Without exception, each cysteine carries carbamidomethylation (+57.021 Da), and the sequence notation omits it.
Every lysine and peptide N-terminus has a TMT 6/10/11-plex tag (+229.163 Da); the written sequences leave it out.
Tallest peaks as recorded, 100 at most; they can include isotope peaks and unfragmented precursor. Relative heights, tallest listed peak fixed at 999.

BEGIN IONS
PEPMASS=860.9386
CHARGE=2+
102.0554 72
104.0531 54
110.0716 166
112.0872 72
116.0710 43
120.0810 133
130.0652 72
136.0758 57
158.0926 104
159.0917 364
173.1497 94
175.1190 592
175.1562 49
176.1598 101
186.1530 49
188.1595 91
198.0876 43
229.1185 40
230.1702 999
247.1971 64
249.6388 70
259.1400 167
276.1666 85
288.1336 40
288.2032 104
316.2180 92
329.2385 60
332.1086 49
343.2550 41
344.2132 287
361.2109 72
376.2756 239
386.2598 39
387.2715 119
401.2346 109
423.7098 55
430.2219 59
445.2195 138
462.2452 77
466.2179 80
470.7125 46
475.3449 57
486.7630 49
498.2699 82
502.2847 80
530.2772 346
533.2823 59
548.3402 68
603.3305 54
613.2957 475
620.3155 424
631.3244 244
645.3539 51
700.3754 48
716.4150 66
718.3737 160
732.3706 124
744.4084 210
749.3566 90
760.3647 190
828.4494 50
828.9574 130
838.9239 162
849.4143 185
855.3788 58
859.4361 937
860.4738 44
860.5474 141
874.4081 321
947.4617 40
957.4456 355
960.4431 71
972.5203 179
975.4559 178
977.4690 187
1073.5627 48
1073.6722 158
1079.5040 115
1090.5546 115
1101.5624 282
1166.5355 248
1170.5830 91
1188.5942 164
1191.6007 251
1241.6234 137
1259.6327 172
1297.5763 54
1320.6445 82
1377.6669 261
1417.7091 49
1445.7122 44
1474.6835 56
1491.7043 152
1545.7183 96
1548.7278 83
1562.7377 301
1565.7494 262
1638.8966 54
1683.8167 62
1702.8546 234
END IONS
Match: NGETIDLESAWTR (99%)
Molecular formula: C71[13C]4H118N19[15N]O26
Mass error: -0.2 ppm
Intensity explained: 47%
Observed mass: 1719.863 Da
Peaks accounted for: 230.1702 [whole tag], 175.1190 [y1], 620.3155 [y5], 159.0917 [immonium W], 530.2772 [b3], 344.2132 [b1], 1101.5624 [b8], 1377.6669 [y12], 1191.6007 [y10], 631.3244 [b4], 744.4084 [b5], 977.4690 [y8], 972.5203 [b7], 1259.6327 [b10], 259.1400 [y2-NH3], 1188.5942 [b9], 445.2195 [y3-NH3], 1241.6234 [b10-H2O], 1090.5546 [y9], 401.2346 [b2], 158.0926 [y1-NH3], 316.2180 [a1], 1170.5830 [b9-H2O], 749.3566 [y6], 276.1666 [y2], 1320.6445 [y11], 502.2847 [a3], 462.2452 [y3], 112.0872 [immonium R-NH3], 102.0554 [immonium E], 960.4431 [y8-NH3], 716.4150 [a5], 533.2823 [y4], 603.3305 [a4], 1417.7091 [a11], 1073.5627 [a8], 1445.7122 [b11], 229.1185 [int ID], 288.1336 [int WT]

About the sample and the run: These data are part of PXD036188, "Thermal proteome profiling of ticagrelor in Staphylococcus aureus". The sample was obtained from Staphylococcus aureus. Cells or lysate treated with ticagrelor doses, heated across a temperature range; soluble protein collected, processed by modified SP3, trypsin-digested, TMT-labelled, analysed by shotgun LC-MS/MS on a Q Exactive Orbitrap. Cleavage enzyme: trypsin. Instrument for these spectra: Q Exactive.